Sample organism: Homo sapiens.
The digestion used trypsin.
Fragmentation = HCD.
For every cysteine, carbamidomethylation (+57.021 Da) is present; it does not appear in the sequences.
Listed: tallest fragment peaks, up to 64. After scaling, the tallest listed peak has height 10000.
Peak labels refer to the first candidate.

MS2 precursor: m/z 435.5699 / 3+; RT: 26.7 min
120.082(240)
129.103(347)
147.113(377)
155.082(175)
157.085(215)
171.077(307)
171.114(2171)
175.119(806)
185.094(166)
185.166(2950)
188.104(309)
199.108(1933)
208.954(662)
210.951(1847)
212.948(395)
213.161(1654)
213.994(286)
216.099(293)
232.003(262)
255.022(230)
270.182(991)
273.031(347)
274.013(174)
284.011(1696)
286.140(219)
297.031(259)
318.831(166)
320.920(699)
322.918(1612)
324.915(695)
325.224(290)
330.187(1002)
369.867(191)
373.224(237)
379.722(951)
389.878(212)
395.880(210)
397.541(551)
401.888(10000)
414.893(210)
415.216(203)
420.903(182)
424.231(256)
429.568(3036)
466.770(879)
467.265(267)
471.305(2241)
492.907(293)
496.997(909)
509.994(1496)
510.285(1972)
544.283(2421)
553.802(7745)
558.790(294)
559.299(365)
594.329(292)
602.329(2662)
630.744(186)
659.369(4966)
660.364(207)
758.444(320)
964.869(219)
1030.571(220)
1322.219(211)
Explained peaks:
- a2, 171.114
- y1, 175.119
- b2, 199.108
- b3, 286.140
- y11+++, 401.888
- p-H2O+++, 429.568
- y8++, 466.770
- y9++, 510.285
- y10++, 553.802
- y11++, 602.329
Best match: TPSSSSLSQRVR (confidence 90%)
PTMs: none
Source protein: Rac GTPase-activating protein 1 (RACGAP1, Q9H0H5)
Position in protein: 588-599
Organism: Homo sapiens
Order not shown by the fragments: S5-V11